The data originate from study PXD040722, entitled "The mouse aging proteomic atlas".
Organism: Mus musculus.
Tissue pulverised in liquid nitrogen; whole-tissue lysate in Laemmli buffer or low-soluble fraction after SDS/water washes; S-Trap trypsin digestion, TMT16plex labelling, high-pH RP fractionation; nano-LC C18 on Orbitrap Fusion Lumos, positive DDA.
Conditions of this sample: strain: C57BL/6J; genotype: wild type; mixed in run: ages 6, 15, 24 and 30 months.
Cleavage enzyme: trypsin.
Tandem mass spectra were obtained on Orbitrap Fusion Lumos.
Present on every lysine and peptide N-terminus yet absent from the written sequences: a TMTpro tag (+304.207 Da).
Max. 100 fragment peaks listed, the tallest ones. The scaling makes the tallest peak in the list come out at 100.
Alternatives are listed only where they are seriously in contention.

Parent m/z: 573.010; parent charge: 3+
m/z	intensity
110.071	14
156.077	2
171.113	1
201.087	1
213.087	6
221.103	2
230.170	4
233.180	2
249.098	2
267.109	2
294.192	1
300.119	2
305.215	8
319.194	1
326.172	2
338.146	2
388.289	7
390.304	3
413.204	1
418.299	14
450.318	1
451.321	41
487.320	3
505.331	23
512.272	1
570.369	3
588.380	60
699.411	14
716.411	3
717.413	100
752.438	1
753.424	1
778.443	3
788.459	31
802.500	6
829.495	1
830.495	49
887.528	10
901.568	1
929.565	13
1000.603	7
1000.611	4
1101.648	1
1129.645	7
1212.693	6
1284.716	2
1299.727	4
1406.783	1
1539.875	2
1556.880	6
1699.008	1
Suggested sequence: LSPDIVAEHK
Confidence: 0.99
Runners-up: none close
Elemental formula: C65[13C]14H131N15[15N]4O22
Cleavages seen: 8 of 9
Neutral mass: 1716.008 Da
Residues whose order the peaks leave open: P3-D4
Peak identities:
110.071 Imm-H
171.113 internal VA
201.087 internal AE
213.087 internal PD
249.098 internal EH-H2O
267.109 internal EH
300.119 internal SPD
305.215 intact tag
326.172 internal PDI
338.146 internal AEH
390.304 a1
413.204 internal SPDI
418.299 b1
451.321 y1
487.320 b2-H2O
505.331 b2
570.369 y2-H2O
588.380 y2
699.411 y3-H2O
717.413 b4
788.459 y4
802.500 a5
830.495 b5
887.528 y5
901.568 a6
929.565 b6
1000.603 b7
1000.611 y6
1101.648 a8
1129.645 b8
1212.693 y8
1299.727 y9